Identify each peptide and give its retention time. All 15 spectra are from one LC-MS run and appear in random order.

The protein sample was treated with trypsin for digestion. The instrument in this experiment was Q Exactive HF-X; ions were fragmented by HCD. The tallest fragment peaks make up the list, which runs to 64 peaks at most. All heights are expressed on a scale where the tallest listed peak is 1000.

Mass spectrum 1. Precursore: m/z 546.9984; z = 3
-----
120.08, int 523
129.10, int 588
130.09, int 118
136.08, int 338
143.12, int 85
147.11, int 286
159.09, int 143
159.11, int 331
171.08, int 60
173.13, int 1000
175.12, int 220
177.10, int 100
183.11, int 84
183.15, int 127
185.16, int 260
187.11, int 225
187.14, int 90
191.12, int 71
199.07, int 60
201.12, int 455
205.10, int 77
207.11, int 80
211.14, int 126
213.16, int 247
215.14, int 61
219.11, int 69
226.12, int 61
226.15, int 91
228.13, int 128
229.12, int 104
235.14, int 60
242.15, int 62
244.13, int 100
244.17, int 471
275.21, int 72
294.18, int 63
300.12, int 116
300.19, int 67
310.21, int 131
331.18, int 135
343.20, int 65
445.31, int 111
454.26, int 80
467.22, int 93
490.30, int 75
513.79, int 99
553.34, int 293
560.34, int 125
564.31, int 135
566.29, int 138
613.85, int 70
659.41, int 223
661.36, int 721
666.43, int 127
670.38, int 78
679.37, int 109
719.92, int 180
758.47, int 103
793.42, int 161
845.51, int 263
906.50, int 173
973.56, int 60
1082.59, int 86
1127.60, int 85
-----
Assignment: KDPIVLQSVVDGLKK [almost certain]
Fragment assignments: 129.10 (y1-H2O); 130.09 (y1-NH3); 147.11 (y1); 226.12 (b2-H2O); 244.13 (b2); 275.21 (y2); 445.31 (y4); 454.26 (b4); 553.34 (b5); 560.34 (y5); 659.41 (y6); 666.43 (b6); 758.47 (y7); 845.51 (y8); 973.56 (y9)
Retention time: 65.9 min

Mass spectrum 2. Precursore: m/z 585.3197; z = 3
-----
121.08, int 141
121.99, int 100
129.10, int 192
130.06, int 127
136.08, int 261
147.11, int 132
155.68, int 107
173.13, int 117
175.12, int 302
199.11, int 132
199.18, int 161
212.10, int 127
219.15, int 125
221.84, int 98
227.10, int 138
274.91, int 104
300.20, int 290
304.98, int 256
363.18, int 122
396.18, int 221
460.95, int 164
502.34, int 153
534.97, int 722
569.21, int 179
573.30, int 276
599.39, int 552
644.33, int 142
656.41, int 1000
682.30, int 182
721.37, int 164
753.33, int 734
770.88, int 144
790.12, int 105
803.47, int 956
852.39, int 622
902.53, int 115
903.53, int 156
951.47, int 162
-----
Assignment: MDAHNLAVVFGPTLIR [almost certain]
Fragment assignments: 175.12 (y1); 199.11 (internal-PT); 300.20 (y5++); 502.34 (y4); 569.21 (b5); 599.39 (y5); 656.41 (y6); 682.30 (b6); 753.33 (b7); 803.47 (y7); 852.39 (b8); 902.53 (y8); 951.47 (b9)
Retention time: 83.6 min

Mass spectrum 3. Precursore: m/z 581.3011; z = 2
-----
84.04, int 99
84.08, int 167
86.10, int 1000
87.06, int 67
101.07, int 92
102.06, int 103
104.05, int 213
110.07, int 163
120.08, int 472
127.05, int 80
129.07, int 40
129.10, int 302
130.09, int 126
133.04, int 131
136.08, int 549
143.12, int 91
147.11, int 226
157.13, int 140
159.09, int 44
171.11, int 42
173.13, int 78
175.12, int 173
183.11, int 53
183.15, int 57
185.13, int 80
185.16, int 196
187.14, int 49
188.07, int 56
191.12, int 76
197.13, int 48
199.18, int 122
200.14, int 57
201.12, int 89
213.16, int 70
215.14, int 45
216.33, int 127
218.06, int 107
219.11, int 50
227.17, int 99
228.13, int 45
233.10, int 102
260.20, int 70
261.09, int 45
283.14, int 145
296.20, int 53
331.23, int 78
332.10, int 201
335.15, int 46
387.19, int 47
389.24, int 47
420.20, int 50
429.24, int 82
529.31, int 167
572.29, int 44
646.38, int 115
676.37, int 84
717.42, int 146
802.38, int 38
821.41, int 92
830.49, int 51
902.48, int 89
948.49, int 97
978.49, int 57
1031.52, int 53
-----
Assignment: C[+57.0215]GNLASDIALK [almost certain]
Fragment assignments: 84.08 (immonium K-NH3); 86.10 (immonium L/I); 87.06 (immonium N); 129.10 (y1-H2O); 130.09 (y1-NH3); 133.04 (a1); 147.11 (y1); 218.06 (b2); 260.20 (y2); 331.23 (y3); 332.10 (b3); 387.19 (internal-LASD); 572.29 (p-H2O++); 646.38 (y6); 717.42 (y7); 830.49 (y8)
Retention time: 55.1 min

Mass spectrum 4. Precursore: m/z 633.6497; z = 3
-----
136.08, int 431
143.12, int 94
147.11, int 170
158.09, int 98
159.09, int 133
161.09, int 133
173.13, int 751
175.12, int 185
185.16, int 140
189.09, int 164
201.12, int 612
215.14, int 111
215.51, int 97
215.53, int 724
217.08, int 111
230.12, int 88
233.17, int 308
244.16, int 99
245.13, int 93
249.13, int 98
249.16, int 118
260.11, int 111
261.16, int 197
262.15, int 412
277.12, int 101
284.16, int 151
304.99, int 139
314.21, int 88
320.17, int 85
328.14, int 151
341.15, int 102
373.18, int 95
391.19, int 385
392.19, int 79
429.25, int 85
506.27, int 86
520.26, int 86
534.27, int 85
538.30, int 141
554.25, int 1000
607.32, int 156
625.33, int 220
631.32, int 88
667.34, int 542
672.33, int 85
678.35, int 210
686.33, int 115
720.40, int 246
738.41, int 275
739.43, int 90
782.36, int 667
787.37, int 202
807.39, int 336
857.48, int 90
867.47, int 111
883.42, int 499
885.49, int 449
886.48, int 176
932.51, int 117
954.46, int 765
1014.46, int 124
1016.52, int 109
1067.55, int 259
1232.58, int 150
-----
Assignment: STLVHSLFMTDLYESR [almost certain]
Fragment assignments: 136.08 (immonium Y); 158.09 (y1-NH3); 161.09 (a2); 173.13 (internal-SL-CO); 175.12 (y1); 189.09 (b2); 201.12 (internal-SL); 215.14 (internal-TL); 217.08 (internal-TD); 233.17 (internal-LF-CO); 245.13 (y2-NH3); 261.16 (internal-LF); 262.15 (y2); 284.16 (b3-H2O); 314.21 (internal-TLV); 373.18 (y3-H2O); 391.19 (y3); 538.30 (b5); 554.25 (y4); 607.32 (b6-H2O); 625.33 (b6); 667.34 (y5); 672.33 (y11-H2O++); 720.40 (b7-H2O); 738.41 (b7); 782.36 (y6); 857.48 (a8); 867.47 (b8-H2O); 883.42 (y7); 885.49 (b8); 1014.46 (y8); 1016.52 (b9); 1232.58 (b11)
Retention time: 78.0 min

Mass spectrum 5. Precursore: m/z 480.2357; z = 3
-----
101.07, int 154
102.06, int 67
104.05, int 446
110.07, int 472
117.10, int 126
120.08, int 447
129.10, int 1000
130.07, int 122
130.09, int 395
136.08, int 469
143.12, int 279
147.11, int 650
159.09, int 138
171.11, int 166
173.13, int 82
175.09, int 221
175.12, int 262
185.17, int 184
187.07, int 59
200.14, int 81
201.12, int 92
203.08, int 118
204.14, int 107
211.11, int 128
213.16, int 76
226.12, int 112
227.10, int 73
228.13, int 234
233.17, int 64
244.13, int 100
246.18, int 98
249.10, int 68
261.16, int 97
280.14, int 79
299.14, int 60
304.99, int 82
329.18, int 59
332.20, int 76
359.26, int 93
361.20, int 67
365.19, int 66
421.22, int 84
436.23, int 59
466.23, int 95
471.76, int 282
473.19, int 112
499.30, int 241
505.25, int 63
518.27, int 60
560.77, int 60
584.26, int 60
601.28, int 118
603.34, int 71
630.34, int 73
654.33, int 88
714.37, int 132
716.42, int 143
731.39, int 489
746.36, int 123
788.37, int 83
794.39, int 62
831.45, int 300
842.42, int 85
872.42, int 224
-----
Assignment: MAVQHPDAAWANK [almost certain]
Fragment assignments: 101.07 (immonium Q); 104.05 (immonium M); 110.07 (immonium H); 129.10 (y1-H2O); 130.09 (y1-NH3); 147.11 (y1); 159.09 (immonium W); 175.09 (a2); 203.08 (b2); 244.13 (y2-NH3); 261.16 (y2); 332.20 (y3); 365.19 (internal-VQH); 436.23 (internal-AVQH); 505.25 (y9++); 518.27 (y4); 560.77 (y10-NH3++); 654.33 (y12++); 872.42 (y8)
Retention time: 41.4 min

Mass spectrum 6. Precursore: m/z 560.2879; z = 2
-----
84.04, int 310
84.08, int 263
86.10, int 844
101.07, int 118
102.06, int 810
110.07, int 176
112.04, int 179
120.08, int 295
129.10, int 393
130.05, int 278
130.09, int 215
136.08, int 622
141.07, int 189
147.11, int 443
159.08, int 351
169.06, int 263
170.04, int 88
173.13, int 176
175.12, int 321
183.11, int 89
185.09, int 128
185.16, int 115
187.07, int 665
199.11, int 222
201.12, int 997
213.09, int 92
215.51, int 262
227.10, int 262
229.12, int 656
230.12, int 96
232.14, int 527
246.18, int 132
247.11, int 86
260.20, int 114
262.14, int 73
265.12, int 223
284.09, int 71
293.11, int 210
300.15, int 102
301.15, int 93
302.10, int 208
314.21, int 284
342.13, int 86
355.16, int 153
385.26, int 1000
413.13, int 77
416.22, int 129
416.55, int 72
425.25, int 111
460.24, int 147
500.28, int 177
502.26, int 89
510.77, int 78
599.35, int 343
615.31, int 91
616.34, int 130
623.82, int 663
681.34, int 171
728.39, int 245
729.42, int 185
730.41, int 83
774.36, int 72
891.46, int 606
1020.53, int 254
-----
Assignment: VEYEVDPLR [almost certain]
Fragment assignments: 84.04 (immonium E-H2O); 86.10 (immonium L/I); 102.06 (immonium E); 136.08 (immonium Y); 175.12 (y1); 201.12 (a2); 229.12 (b2); 385.26 (y3); 500.28 (y4); 599.35 (y5); 728.39 (y6); 891.46 (y7)
Retention time: 54.5 min

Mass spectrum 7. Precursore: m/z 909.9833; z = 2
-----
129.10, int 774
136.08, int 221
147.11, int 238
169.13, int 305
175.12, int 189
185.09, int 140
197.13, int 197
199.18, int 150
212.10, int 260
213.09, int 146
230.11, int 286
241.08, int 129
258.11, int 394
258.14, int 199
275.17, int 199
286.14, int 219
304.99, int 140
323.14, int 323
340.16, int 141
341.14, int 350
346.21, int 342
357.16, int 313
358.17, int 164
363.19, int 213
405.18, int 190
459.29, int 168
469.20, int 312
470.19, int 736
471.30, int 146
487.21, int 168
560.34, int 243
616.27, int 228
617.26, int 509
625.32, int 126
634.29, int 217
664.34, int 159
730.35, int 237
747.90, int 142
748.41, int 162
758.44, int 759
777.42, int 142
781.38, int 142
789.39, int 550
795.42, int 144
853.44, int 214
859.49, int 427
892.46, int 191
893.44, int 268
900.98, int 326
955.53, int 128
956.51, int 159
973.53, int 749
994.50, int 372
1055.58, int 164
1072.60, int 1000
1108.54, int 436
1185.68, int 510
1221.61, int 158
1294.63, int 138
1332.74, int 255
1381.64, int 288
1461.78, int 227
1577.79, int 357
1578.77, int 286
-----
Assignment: QTQEFIVNTPTTLAQK [almost certain]
Fragment assignments: 129.10 (y1-H2O); 147.11 (y1); 212.10 (b2-H2O); 213.09 (b2-NH3); 230.11 (b2); 258.11 (internal-QE); 258.14 (y2-NH3); 275.17 (y2); 340.16 (b3-H2O); 341.14 (b3-NH3); 346.21 (y3); 358.17 (b3); 405.18 (internal-QEF); 459.29 (y4); 469.20 (b4-H2O); 470.19 (b4-NH3); 487.21 (b4); 560.34 (y5); 616.27 (b5-H2O); 617.26 (b5-NH3); 634.29 (b5); 730.35 (b6-NH3); 758.44 (y7); 795.42 (y14++); 859.49 (y8); 900.98 (p-H2O++); 955.53 (y9-H2O); 956.51 (y9-NH3); 973.53 (y9); 1055.58 (y10-NH3); 1072.60 (y10); 1185.68 (y11); 1332.74 (y12); 1461.78 (y13)
Retention time: 63.0 min

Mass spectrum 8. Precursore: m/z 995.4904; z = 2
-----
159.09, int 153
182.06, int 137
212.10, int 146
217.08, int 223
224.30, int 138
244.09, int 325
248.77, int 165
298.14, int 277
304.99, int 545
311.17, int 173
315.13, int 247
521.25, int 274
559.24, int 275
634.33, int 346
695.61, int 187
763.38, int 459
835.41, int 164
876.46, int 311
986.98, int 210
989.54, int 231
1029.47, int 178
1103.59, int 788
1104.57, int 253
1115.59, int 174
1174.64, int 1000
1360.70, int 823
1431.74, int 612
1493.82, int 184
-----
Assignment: DTVNEAWANLLELMNTR [almost certain]
Fragment assignments: 159.09 (immonium W); 217.08 (b2); 244.09 (internal-NE); 298.14 (b3-H2O); 315.13 (internal-NEA); 521.25 (y4); 634.33 (y5); 763.38 (y6); 876.46 (y7); 986.98 (p-NH3++); 989.54 (y8); 1103.59 (y9); 1360.70 (y11); 1431.74 (y12)
Retention time: 97.0 min

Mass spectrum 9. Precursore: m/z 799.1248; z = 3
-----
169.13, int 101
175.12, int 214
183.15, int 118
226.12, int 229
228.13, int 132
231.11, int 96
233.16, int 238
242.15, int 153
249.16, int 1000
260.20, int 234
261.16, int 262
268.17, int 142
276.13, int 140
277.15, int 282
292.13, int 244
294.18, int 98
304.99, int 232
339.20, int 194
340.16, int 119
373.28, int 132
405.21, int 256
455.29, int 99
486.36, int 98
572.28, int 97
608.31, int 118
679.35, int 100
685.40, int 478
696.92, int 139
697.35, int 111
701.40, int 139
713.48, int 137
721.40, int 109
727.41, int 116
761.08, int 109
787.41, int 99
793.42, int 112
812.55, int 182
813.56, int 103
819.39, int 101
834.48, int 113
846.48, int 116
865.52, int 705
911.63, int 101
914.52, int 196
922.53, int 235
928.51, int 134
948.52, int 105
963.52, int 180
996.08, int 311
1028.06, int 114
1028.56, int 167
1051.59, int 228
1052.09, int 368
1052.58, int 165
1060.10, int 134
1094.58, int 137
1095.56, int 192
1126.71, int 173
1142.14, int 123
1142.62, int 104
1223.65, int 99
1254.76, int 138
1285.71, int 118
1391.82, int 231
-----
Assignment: LYQFNPQLHQTNVVVQILLK [almost certain]
Fragment assignments: 249.16 (a2); 260.20 (y2); 277.15 (b2); 339.20 (internal-PQL); 340.16 (internal-NPQ); 373.28 (y3); 405.21 (b3); 486.36 (y4); 713.48 (y6); 812.55 (y7); 865.52 (y15++); 911.63 (y8); 922.53 (y16++); 996.08 (y17++); 1051.59 (y18-NH3++); 1052.09 (y18-NH3++ isotope); 1060.10 (y18++); 1126.71 (y10); 1254.76 (y11); 1391.82 (y12)
Retention time: 89.5 min

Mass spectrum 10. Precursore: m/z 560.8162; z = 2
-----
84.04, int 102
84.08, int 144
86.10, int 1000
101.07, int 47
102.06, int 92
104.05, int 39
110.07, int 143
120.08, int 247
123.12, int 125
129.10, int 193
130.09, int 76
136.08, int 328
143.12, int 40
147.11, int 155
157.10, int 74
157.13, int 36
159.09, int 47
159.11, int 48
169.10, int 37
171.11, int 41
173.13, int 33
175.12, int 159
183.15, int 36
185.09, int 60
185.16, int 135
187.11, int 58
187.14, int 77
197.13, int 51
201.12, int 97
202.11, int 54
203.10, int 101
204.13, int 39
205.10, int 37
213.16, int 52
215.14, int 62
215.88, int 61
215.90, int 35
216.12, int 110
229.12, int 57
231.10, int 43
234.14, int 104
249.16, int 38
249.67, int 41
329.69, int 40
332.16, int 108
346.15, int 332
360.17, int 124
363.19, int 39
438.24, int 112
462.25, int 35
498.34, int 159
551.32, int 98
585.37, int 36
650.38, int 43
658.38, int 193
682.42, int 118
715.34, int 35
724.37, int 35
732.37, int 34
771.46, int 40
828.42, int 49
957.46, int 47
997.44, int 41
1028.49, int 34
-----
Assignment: VSYLPVVTDK [almost certain]
Fragment assignments: 84.08 (immonium K-NH3); 86.10 (immonium L/I); 129.10 (y1-H2O); 130.09 (y1-NH3); 136.08 (immonium Y); 147.11 (y1); 159.11 (a2); 169.10 (b2-H2O); 187.11 (b2); 329.69 (y6++); 332.16 (b3-H2O); 363.19 (y3); 462.25 (y4); 658.38 (y6); 771.46 (y7)
Retention time: 59.3 min

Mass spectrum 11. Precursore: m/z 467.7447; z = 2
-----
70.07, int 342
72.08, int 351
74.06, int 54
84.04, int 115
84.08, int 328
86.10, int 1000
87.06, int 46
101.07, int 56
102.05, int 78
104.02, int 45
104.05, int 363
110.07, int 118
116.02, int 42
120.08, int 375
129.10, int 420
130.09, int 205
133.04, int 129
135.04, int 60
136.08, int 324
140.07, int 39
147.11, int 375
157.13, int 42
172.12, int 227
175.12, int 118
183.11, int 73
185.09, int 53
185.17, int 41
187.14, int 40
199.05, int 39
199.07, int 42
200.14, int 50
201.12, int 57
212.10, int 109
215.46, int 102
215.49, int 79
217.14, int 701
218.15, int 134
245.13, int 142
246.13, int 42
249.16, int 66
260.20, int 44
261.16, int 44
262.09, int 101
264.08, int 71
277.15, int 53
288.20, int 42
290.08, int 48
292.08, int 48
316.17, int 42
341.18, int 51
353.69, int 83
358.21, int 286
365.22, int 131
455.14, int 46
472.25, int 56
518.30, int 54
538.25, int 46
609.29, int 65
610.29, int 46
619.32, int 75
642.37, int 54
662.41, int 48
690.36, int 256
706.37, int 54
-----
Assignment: MLAFNPNK [almost certain]
Fragment assignments: 70.07 (immonium P); 84.08 (immonium K-NH3); 86.10 (immonium L/I); 87.06 (immonium N); 104.05 (immonium M); 120.08 (immonium F); 129.10 (y1-H2O); 130.09 (y1-NH3); 147.11 (y1); 212.10 (internal-NP); 217.14 (a2); 245.13 (b2); 261.16 (y2); 316.17 (b3); 341.18 (y3-NH3); 358.21 (y3); 472.25 (y4); 619.32 (y5); 690.36 (y6)
Retention time: 48.0 min

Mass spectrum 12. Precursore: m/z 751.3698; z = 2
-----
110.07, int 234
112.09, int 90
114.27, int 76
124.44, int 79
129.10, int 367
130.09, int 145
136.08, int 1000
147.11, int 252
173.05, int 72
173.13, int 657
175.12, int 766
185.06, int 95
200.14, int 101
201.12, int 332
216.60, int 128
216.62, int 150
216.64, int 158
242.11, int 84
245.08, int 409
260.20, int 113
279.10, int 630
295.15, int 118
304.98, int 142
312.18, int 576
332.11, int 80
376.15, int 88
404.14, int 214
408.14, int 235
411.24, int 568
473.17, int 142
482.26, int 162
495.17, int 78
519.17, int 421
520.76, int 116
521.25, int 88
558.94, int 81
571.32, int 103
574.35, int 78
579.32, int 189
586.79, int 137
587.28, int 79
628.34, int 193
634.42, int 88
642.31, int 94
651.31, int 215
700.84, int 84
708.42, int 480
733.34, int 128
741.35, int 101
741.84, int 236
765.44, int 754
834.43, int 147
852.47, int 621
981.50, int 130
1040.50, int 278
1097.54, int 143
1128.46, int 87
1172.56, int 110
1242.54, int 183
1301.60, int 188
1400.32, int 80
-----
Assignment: TVEGSGHMESINIK [almost certain]
Fragment assignments: 110.07 (immonium H); 129.10 (y1-H2O); 130.09 (y1-NH3); 147.11 (y1); 173.13 (a2); 201.12 (b2); 260.20 (y2); 574.35 (y5); 586.79 (y11++); 642.31 (y12-H2O++); 651.31 (y12++); 700.84 (y13++); 834.43 (y7); 1097.54 (y10-H2O); 1172.56 (y11); 1242.54 (b12); 1301.60 (y12)
Retention time: 42.1 min

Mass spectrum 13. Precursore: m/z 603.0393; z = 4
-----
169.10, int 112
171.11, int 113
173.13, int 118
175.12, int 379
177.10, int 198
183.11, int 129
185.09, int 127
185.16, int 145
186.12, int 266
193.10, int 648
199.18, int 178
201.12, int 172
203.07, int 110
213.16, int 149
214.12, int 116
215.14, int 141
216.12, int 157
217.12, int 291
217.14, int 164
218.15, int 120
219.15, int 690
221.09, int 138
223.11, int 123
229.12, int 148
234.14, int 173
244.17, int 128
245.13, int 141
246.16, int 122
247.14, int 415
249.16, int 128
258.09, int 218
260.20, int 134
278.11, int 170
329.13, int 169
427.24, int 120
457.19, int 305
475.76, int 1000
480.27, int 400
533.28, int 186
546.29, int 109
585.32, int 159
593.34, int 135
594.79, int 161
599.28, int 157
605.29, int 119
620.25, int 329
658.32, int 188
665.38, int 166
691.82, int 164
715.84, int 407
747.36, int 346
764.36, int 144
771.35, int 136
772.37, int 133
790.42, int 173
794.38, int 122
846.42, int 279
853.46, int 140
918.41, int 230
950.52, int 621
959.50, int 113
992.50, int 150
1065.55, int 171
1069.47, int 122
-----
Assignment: FVPC[+57.0215]AQYIDSYDPSTGKPHAR [almost certain]
Fragment assignments: 175.12 (y1); 219.15 (a2); 246.16 (y2); 247.14 (b2); 329.13 (internal-PC[+57.0215]A); 427.24 (y8++); 457.19 (internal-PC[+57.0215]AQ); 475.76 (y9++); 480.27 (y4); 533.28 (y10++); 620.25 (internal-PC[+57.0215]AQY); 658.32 (y12++); 665.38 (y6); 715.84 (y13++); 772.37 (y14++); 853.46 (y8); 950.52 (y9); 1065.55 (y10)
Retention time: 54.6 min

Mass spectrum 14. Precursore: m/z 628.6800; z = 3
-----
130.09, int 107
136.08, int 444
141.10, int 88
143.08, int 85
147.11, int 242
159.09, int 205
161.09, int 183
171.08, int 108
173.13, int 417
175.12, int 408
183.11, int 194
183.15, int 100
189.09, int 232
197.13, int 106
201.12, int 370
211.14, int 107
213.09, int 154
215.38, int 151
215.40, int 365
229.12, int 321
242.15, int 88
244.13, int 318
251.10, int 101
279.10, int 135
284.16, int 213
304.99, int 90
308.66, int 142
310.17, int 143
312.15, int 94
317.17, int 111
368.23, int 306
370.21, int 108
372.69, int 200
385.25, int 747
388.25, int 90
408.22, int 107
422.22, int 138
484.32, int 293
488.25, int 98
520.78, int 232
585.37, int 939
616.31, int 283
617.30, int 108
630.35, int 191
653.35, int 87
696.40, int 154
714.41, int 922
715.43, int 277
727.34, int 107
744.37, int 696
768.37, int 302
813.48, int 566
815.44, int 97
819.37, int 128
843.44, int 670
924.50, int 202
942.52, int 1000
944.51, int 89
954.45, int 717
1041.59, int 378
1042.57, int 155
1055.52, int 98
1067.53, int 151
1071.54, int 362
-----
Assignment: KPDFQQVVEVETLPVR [almost certain]
Fragment assignments: 175.12 (y1); 183.15 (internal-LP-CO); 197.13 (internal-PV); 201.12 (internal-VE-CO); 211.14 (internal-LP); 213.09 (internal-PD); 229.12 (internal-VE); 308.66 (b5++); 372.69 (b6++); 422.22 (b7++); 484.32 (y4); 488.25 (b4); 585.37 (y5); 616.31 (b5); 696.40 (y6-H2O); 714.41 (y6); 727.34 (b6-NH3); 744.37 (b6); 813.48 (y7); 815.44 (a7); 843.44 (b7); 924.50 (b8-H2O); 1041.59 (y9); 1071.54 (b9)
Retention time: 68.2 min

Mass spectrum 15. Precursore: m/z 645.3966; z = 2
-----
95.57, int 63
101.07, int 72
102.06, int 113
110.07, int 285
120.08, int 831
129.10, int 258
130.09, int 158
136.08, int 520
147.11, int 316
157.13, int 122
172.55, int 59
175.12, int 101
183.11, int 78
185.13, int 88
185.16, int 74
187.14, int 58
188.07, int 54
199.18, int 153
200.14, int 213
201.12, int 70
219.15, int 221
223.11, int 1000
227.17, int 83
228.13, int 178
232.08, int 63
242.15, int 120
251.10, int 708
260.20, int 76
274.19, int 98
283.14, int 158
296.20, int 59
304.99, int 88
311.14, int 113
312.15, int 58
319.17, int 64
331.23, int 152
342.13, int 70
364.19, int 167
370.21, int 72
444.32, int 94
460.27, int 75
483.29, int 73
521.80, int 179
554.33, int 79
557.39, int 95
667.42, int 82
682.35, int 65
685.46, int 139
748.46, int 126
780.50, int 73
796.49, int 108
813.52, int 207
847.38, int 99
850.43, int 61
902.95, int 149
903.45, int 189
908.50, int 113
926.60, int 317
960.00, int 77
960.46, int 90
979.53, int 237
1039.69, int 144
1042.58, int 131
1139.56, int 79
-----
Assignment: SYILQQLLAIK [almost certain]
Fragment assignments: 101.07 (immonium Q); 129.10 (y1-H2O); 130.09 (y1-NH3); 136.08 (immonium Y); 147.11 (y1); 157.13 (internal-LA-CO); 185.13 (internal-LA); 199.18 (internal-IL-CO); 223.11 (a2); 227.17 (internal-IL); 242.15 (internal-LQ); 251.10 (b2); 260.20 (y2); 331.23 (y3); 364.19 (b3); 370.21 (internal-LQQ); 444.32 (y4); 483.29 (internal-ILQQ); 685.46 (y6); 796.49 (y7-NH3); 813.52 (y7); 926.60 (y8); 1039.69 (y9)
Retention time: 91.6 min